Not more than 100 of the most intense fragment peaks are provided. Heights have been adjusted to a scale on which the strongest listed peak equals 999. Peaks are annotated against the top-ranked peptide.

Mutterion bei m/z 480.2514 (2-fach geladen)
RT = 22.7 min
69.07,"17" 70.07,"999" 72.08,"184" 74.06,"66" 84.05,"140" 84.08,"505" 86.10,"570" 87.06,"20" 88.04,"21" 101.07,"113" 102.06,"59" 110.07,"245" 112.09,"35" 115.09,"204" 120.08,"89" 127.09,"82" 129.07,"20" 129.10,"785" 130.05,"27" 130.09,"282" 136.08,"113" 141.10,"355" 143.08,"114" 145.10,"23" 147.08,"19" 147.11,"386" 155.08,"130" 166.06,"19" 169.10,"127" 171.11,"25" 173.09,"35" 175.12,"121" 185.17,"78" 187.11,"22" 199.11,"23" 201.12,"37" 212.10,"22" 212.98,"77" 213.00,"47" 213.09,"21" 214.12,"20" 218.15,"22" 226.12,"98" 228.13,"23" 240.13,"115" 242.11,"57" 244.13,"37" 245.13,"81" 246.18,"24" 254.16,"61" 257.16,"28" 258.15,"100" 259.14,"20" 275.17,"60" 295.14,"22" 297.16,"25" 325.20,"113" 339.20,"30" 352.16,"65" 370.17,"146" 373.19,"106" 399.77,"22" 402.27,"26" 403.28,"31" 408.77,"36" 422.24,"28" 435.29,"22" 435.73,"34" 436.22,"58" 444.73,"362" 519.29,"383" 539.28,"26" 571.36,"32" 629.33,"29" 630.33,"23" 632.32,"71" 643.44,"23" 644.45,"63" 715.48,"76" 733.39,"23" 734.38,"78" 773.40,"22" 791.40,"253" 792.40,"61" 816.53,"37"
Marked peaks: 70.07 -> imm(P), 129.10 -> y1-H2O, 84.08 -> imm(K-NH3), 147.11 -> y1, 519.29 -> y4, 444.73 -> y8 2+, 141.10 -> a2, 130.09 -> y1-NH3, 791.40 -> y7, 370.17 -> PGSQ internal, 84.05 -> imm(Q-NH3), 155.08 -> PG internal, 169.10 -> b2, 101.07 -> imm(Q), 373.19 -> QPF internal, 258.15 -> y2-NH3, 226.12 -> b3, 120.08 -> imm(F), 127.09 -> PG-CO internal, 245.13 -> PF internal, 734.38 -> y6, 275.17 -> y2, 436.22 -> y8-NH3 2+, 242.11 -> PGS internal, 435.73 -> y8-H2O 2+, 257.16 -> y2-H2O, 422.24 -> y3, 630.33 -> y5-NH3, 295.14 -> b4-H2O, 773.40 -> y7-H2O
Candidates, best first:
1) APGSQPFQK 99%
Modified residues: none | Chemical formula: C43H66N12O13 | Theoretical neutral mass: 958.4872 Da | Mass error: +1.1 ppm | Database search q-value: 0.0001 | Taxon: Dreissena polymorpha | Order not fixed by the main ion series: S4-Q5

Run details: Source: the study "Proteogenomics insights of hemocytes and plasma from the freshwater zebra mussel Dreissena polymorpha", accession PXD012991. The sample under study is from Dreissena polymorpha. Protein cleavage by trypsin. These spectra were measured on Q Exactive.